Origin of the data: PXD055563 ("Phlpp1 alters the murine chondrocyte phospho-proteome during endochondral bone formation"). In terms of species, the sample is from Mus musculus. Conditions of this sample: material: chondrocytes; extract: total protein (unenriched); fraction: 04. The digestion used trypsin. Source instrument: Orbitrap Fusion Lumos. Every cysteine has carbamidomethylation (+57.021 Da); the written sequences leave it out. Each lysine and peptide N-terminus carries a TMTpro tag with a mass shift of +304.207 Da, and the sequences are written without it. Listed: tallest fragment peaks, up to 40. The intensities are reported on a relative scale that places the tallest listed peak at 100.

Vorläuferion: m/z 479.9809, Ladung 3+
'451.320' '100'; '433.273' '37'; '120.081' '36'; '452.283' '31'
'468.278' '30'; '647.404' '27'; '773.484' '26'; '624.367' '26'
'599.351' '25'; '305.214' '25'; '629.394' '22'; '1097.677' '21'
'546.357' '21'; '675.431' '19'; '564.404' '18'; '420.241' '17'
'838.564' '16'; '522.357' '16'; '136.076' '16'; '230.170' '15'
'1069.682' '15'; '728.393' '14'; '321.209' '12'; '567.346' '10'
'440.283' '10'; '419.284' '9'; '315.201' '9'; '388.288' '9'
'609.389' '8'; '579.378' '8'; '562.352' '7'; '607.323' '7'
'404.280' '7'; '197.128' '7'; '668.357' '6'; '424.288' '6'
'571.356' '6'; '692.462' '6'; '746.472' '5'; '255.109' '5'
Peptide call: QLTVQLK
ID confidence: 99%
Formula: C53[13C]14H118N12[15N]4O17
Monoisotopic mass: 1436.9212 Da
Precursor error: -0.2 ppm
Explained intensity: 39%
Bonds covered: 6 of 6
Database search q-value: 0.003
Protein match: KN motif and ankyrin repeat domain-containing protein 2 (Kank2, Q8BX02)
Species: Mus musculus
Labelled peaks:
'451.320' '100' <y1>; '433.273' '37' <b1>; '120.081' '36' <?>; '452.283' '31' <?>
'468.278' '30' <?>; '647.404' '27' <b3>; '773.484' '26' <?>; '624.367' '26' <?>
'599.351' '25' <?>; '305.214' '25' <intact tag>; '629.394' '22' <b3-18>; '1097.677' '21' <?>
'546.357' '21' <b2>; '675.431' '19' <y3-17>; '564.404' '18' <y2>; '420.241' '17' <?>
'838.564' '16' <?>; '522.357' '16' <?>; '136.076' '16' <?>; '230.170' '15' <?>
'1069.682' '15' <?>; '728.393' '14' <?>; '321.209' '12' <?>; '567.346' '10' <?>
'440.283' '10' <?>; '419.284' '9' <?>; '315.201' '9' <?>; '388.288' '9' <?>
'609.389' '8' <?>; '579.378' '8' <?>; '562.352' '7' <?>; '607.323' '7' <?>
'404.280' '7' <?>; '197.128' '7' <?>; '668.357' '6' <?>; '424.288' '6' <?>
'571.356' '6' <?>; '692.462' '6' <y3>; '746.472' '5' <b4>; '255.109' '5' <?>